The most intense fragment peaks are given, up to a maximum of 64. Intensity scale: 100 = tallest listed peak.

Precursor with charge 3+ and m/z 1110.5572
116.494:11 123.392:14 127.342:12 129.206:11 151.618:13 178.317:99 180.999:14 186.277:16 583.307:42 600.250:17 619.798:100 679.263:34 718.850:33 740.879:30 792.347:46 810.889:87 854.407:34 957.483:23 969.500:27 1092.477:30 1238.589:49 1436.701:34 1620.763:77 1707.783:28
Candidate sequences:
  AVESPVPLSTSPMAIAASPSPTPPSPTSPSSPER, low
Observed mass: 3328.650 Da
Matched peaks: 583.307 b6, 619.798 y12++, 718.850 y14++, 810.889 y16++, 854.407 y17++, 1238.589 y12, 1436.701 y14, 1620.763 y16

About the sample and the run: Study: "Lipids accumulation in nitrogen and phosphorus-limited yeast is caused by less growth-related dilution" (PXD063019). Organisms in this study: Yarrowia lipolytica and Rhodotorula toruloides. Experimental condition: strain: IFO0880; material: cells; method: label-free data-dependent acquisition, Orbitrap Fusion Lumos. Digestion of the proteins employed trypsin. MS2 fragmentation method: HCD.